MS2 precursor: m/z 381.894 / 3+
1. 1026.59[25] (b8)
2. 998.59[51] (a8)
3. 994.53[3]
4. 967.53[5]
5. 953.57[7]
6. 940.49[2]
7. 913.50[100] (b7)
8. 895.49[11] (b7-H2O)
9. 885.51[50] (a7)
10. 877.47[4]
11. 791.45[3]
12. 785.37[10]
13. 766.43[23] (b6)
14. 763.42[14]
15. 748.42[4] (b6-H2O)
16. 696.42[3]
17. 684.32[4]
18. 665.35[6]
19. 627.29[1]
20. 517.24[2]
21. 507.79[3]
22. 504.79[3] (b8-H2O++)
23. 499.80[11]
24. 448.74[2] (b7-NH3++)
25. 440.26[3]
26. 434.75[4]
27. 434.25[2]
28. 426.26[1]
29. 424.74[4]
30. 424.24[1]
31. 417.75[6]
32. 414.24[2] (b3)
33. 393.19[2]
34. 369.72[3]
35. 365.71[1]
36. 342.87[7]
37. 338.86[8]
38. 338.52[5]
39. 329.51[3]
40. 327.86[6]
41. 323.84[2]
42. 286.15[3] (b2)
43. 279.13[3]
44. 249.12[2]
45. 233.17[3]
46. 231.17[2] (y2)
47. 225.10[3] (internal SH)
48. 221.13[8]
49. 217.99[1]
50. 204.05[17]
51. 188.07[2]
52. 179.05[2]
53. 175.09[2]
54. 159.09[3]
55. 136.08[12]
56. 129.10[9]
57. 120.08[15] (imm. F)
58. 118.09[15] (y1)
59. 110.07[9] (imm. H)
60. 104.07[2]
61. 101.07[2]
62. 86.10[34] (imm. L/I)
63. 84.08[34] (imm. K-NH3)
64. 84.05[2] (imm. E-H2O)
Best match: REKKSHFIV
ID confidence: 0.99
Could also be: -
Explained intensity: 65%; Backbone bonds with an ion: 5 of 8; Source protein: Aurora kinase B (AURKB, Q96GD4); Residues: 95-103

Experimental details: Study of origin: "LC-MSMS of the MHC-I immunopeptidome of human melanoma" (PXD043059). Source organism: Homo sapiens. Experimental condition: extract: MHC class I immunoprecipitated peptides. The peptides were analyzed without enzymatic digestion. Tandem mass spectra were obtained on orbitrap.